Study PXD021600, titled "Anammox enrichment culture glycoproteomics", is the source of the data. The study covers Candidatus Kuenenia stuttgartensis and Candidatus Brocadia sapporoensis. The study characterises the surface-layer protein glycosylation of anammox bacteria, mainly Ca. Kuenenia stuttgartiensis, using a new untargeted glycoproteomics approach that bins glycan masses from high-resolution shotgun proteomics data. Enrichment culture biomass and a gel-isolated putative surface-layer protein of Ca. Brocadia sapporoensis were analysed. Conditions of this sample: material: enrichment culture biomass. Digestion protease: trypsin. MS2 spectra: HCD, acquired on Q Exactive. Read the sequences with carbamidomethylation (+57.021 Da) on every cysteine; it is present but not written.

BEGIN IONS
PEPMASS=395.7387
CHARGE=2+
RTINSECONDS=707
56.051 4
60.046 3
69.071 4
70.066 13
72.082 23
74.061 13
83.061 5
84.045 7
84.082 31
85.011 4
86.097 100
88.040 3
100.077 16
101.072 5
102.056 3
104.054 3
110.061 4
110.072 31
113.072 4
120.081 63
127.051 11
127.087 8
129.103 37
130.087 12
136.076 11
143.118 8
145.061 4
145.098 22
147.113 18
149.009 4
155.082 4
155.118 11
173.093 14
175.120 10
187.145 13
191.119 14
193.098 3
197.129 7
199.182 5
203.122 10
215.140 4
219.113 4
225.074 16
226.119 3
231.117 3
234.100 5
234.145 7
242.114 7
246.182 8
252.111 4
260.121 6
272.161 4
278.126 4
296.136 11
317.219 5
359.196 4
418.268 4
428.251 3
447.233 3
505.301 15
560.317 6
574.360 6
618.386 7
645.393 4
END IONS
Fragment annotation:
y1	147.113
y2	246.182
y3	317.219
y4	418.268
y5	505.301
y6	618.386
b2	173.093
y1-H2O	129.103
y1-NH3	130.087
b2-H2O	155.082
a2	145.098
int. TAV	272.161
int. STAV	359.196
immonium S	60.046
immonium V	72.082
immonium T	74.061
immonium K-NH3	84.082
immonium L/I	86.097
Leading candidate: ATISTAVK
Estimated probability: 99%
PTMs: none
Chemical formula: C34H63N9O12
Calculated mass: 789.4596 Da
Error: +4.1 ppm
Bond coverage: 6 of 7
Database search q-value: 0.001
From protein: PDZ domain-containing protein (KSMBR1_3243, Q1PUT2)
Location: 662-669
Taxon: Kuenenia stuttgartiensis
Order not shown by the fragments: A1-T2